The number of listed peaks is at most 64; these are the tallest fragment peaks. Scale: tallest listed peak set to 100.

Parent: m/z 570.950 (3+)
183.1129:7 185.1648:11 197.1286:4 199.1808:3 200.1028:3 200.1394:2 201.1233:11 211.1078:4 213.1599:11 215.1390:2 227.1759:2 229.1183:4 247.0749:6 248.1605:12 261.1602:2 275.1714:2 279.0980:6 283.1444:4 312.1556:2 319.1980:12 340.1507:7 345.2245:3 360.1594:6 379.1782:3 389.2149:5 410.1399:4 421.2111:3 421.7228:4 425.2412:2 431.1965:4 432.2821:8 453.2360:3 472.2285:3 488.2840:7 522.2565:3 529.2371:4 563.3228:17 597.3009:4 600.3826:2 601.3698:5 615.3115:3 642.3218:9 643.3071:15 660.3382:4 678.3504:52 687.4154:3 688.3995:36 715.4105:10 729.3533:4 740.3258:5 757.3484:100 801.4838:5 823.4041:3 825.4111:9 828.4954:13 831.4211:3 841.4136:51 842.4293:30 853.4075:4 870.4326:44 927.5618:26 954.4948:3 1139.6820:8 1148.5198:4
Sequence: DIREENIYDMLATK
How sure: high, 99%
PTMs: none
Elemental formula: C73H119N19O26S
Bonds covered: 9 of 13
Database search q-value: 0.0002
Organism: Saccharomyces cerevisiae
Neutral mass: 1709.828 Da
Explained peaks: {"y2": 248.1605, "y3": 319.1980, "y4": 432.2821, "y5": 563.3228, "y6": 678.3504, "y7": 841.4136, "y7(2+)": 421.2111, "y8": 954.4948, "b2": 229.1183, "b5": 643.3071, "b6": 757.3484, "b6(2+)": 379.1782, "b7": 870.4326, "b9": 1148.5198, "y6-18": 660.3382, "y7-18": 823.4041, "b2-18": 211.1078, "b6-17": 740.3258, "b7-17": 853.4075, "a2": 201.1233, "a5": 615.3115, "a6": 729.3533, "int. DM": 247.0749, "int. YD": 279.0980, "int. DML": 360.1594, "int. YDM": 410.1399, "int. DMLA": 431.1965, "int. REEN": 529.2371}

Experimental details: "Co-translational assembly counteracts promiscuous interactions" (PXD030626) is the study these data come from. Sample: Saccharomyces cerevisiae. Enzyme: trypsin. Note that the instrument was Orbitrap Fusion Lumos. Fragments with a clear isotope pattern were recalculated as singly charged ions.